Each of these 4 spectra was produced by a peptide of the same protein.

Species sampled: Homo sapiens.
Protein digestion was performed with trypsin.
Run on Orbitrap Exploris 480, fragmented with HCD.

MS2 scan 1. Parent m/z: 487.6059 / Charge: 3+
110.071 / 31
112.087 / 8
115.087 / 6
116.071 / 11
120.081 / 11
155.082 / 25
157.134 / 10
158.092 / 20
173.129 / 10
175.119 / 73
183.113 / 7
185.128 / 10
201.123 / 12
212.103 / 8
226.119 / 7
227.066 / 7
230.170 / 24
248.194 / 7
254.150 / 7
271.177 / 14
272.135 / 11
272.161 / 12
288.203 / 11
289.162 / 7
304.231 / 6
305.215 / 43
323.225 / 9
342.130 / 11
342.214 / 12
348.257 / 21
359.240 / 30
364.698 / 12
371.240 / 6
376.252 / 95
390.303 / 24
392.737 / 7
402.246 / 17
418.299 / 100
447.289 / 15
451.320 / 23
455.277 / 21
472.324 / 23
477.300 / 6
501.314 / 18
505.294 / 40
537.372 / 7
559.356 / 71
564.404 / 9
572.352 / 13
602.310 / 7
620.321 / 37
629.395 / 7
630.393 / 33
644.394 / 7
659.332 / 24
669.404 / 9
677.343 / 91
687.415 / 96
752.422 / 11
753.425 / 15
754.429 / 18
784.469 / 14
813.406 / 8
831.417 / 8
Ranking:
  (tmtpro)-AEDGPGASLALR, 0.99
Peak identities:
- y7, 687.415
- b1, 376.252
- b4, 677.343
- y1, 175.119
- y5, 559.356
- cleaved tag, 305.215
- b2, 505.294
- b3, 620.321
- y6, 630.393
- y3, 359.240
- internal-GP, 155.082
- b4-H2O, 659.332
- y4, 472.324
- a1, 348.257
- y1-NH3, 158.092
- y8, 784.469
- y2-NH3, 271.177
- y3-NH3, 342.214
- internal-ASL, 272.161
- internal-SL, 201.123
- y2, 288.203
- internal-SL-CO, 173.129
- internal-LA, 185.128
- internal-LA-CO, 157.134
- y7-H2O, 669.404
- b6, 831.417
- b6-H2O, 813.406
- imm(R-NH3), 112.087
- internal-GPG, 212.103
- y8(2+), 392.737
- b3-H2O, 602.310
- internal-ASL-H2O, 254.150
- internal-PGA, 226.119
- internal-SL-H2O, 183.113
- a2, 477.300

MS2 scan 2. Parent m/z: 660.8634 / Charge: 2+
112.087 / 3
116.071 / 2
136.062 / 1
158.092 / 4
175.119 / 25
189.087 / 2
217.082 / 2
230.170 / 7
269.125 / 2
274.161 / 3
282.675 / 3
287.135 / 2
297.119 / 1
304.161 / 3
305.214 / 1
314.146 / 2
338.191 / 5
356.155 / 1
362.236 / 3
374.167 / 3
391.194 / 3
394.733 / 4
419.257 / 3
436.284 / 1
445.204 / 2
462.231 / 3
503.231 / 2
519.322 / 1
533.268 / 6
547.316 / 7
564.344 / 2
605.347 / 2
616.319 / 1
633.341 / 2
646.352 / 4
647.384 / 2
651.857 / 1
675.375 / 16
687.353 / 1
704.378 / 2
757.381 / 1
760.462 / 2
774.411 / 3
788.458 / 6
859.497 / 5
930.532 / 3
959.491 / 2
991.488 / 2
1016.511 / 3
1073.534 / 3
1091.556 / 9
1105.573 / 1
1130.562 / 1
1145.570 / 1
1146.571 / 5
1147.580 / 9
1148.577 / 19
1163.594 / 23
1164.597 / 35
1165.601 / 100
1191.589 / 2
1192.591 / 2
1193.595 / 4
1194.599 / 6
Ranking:
  (tmtpro)-GGQQLAASER, 0.99
Peak identities:
- y1, 175.119
- b4, 675.375
- b3, 547.316
- y5, 533.268
- b5, 788.458
- b6, 859.497
- y6, 646.352
- y1-NH3, 158.092
- y3-NH3, 374.167
- imm(R-NH3), 112.087
- y3, 391.194
- b1, 362.236
- y4, 462.231
- y7, 774.411
- y2, 304.161
- b2, 419.257
- b7, 930.532
- y9, 959.491
- y2-NH3, 287.135
- a4, 647.384
- y4-NH3, 445.204
- a5, 760.462
- internal-GQQ, 314.146
- parent-H2O(2+), 651.857
- a3, 519.322
- y7-NH3, 757.381
- cleaved tag, 305.214

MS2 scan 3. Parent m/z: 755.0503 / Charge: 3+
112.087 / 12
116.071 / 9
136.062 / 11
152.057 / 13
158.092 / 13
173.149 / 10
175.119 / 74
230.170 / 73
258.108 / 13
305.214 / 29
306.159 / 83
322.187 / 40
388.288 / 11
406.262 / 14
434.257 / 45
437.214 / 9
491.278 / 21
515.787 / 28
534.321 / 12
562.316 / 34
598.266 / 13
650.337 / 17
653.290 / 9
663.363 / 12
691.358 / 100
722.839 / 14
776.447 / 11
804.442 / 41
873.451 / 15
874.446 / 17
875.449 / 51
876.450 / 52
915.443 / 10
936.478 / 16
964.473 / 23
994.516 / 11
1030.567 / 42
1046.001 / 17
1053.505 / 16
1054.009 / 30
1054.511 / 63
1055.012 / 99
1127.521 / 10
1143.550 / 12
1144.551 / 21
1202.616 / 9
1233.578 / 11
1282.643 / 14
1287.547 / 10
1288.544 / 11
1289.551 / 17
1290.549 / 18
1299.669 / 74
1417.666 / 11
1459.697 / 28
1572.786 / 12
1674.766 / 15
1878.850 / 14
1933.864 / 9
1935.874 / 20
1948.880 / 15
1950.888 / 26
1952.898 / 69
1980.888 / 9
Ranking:
  (tmtpro)-EGAELC(cam)PGDK(tmtpro)YEMR, 0.99
Peak identities:
- b4, 691.358
- y2, 306.159
- y8, 1299.669
- y1, 175.119
- b1, 434.257
- y5, 1030.567
- b5, 804.442
- b3, 562.316
- cleaved tag, 305.214
- y9, 1459.697
- y5(2+), 515.787
- b6, 964.473
- b2, 491.278
- y8(2+), 650.337
- a6, 936.478
- y8-NH3, 1282.643
- a1, 406.262
- internal-GAE, 258.108
- y1-NH3, 158.092
- y4, 598.266
- a3, 534.321
- imm(R-NH3), 112.087
- y10, 1572.786
- a4, 663.363
- b9, 1233.578
- internal-PGDK(tmtpro)YE, 994.516
- a5, 776.447
- y13(2+), 915.443
- y7, 1202.616

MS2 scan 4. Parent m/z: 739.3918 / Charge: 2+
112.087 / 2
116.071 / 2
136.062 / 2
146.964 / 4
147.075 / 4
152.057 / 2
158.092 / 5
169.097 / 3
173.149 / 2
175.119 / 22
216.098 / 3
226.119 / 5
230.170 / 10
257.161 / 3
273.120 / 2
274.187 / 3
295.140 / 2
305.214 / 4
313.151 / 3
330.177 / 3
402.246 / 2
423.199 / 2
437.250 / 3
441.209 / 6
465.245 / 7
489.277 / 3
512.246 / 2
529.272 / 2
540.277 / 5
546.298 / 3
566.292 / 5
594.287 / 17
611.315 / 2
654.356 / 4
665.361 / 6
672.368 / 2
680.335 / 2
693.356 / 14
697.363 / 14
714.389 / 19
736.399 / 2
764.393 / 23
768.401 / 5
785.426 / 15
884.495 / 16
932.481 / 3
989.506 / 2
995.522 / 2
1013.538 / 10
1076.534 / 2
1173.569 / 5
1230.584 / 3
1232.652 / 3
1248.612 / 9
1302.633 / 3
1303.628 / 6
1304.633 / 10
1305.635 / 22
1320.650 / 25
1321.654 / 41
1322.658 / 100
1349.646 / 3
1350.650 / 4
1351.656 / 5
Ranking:
  (tmtpro)-C(cam)EVAPAGSQVR, 0.99
Peak identities:
- b4, 764.393
- y1, 175.119
- y7, 714.389
- b2, 594.287
- y9, 884.495
- y8, 785.426
- y7-NH3, 697.363
- b3, 693.356
- y10, 1013.538
- b1, 465.245
- internal-PAGSQ, 441.209
- a3, 665.361
- internal-PAGSQV, 540.277
- a2, 566.292
- y1-NH3, 158.092
- internal-PAG, 226.119
- y8-NH3, 768.401
- cleaved tag, 305.214
- a1, 437.250
- y2, 274.187
- y2-NH3, 257.161
- internal-PAGS, 313.151
- y5, 546.298
- y4, 489.277
- b6, 932.481
- internal-AGS, 216.098
- b8, 1076.534
- imm(R-NH3), 112.087
- y10-H2O, 995.522
- b7, 989.506
- y3, 402.246
- y5-NH3, 529.272
- a4, 736.399
- internal-GSQ, 273.120

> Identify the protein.
Obscurin-like protein 1 (OBSL1, O75147).